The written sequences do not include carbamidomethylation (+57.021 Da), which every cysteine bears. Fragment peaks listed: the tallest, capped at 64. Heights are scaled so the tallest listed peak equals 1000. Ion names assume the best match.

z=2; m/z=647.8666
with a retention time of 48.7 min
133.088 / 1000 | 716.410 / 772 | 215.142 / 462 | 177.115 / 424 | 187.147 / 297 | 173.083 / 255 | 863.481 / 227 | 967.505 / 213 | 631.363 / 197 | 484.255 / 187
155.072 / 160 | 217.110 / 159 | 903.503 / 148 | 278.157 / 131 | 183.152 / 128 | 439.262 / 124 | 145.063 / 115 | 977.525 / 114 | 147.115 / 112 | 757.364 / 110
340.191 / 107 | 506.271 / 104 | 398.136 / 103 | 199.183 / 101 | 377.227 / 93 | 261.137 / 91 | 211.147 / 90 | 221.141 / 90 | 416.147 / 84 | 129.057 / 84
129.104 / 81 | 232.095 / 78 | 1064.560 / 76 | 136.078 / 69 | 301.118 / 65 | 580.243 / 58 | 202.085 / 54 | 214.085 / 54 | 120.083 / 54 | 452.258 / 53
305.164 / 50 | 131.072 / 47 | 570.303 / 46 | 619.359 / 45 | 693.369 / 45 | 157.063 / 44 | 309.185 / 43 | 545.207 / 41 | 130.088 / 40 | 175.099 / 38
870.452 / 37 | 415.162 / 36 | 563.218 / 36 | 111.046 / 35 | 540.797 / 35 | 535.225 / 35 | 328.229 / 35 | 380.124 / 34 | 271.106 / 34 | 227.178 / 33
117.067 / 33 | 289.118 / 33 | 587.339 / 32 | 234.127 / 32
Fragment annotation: 147.115 y1 +K | 757.364 y6 | 870.452 y7 +I | 967.505 y8 +P | 484.255 y8^2 | 540.797 y9^2 +L | 215.142 b2 +TL | 328.229 b3 +L | 129.104 y1-H2O | 130.088 y1-NH3 | 693.369 y6-CH4SO | 903.503 y8-CH4SO | 452.258 y8-CH4SO^2 | 187.147 a2 | 136.078 Y immonium
Best candidate: TLLPIYQTAM[+15.9949]K
Match probability: 0.99
PTMs: oxidation on M10; Mass error: +14.2 ppm; Share of listed intensity explained: 25%; Bonds covered: 5 of 10; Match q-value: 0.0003; Order not fixed by the main ion series: T1-L2, Y6-M10
Probable second peptide in the scan: SGSSNFPIEVMK (2+, m/z 648.33): 145.063 b2 | 232.095 b3 | 278.157 y2 | 377.227 y3 | 506.271 y4 | 580.243 b6 | 619.359 y5 | 716.410 y6 | 863.481 y7 | 977.525 y8 | 1064.560 y9

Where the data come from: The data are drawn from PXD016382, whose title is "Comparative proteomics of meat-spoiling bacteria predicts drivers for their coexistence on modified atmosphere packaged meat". Sample conditions: material: bacterial cells; medium: meat simulation medium; time: exponential growth phase. Protease for the digest: trypsin. The mass spectrometer used was Q Exactive HF-X, with HCD as the fragmentation method.